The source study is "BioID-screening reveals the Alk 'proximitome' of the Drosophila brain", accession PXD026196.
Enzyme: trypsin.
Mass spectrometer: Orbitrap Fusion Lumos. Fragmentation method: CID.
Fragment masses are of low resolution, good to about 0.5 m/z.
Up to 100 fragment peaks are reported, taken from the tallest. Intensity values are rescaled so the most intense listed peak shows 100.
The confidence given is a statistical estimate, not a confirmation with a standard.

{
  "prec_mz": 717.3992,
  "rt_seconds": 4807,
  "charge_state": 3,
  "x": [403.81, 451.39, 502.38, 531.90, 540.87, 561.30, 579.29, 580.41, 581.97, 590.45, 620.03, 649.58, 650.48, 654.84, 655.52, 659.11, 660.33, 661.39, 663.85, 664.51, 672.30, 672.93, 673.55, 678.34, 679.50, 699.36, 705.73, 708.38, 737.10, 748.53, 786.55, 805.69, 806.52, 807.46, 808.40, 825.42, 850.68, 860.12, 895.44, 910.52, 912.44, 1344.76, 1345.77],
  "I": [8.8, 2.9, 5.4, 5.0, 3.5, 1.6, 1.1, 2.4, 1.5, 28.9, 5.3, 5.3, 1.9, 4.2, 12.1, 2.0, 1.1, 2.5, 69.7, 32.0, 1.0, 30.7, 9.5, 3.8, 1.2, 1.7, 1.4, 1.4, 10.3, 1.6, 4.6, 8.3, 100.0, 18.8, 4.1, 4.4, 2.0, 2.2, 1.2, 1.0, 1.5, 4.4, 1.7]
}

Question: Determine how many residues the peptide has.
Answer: Peptide length = 13 residues.

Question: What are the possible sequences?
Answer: CNLTFVFSK(tmtpro)PEEK(tmtpro), 0.99

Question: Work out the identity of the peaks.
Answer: [(403.81, "y4++"), (451.39, "y1"), (579.29, "b5"), (580.41, "y2"), (620.03, "y5++"), (661.39, "b6-NH3"), (663.85, "y6++ or b9-H2O++"), (672.93, "b9++"), (678.34, "b6"), (679.50, "b6 13C"), (737.10, "y7++"), (786.55, "y8++"), (806.52, "y4"), (825.42, "b7"), (850.68, "b12++"), (860.12, "y9++"), (912.44, "b8"), (1344.76, "b9"), (1345.77, "b9 13C")]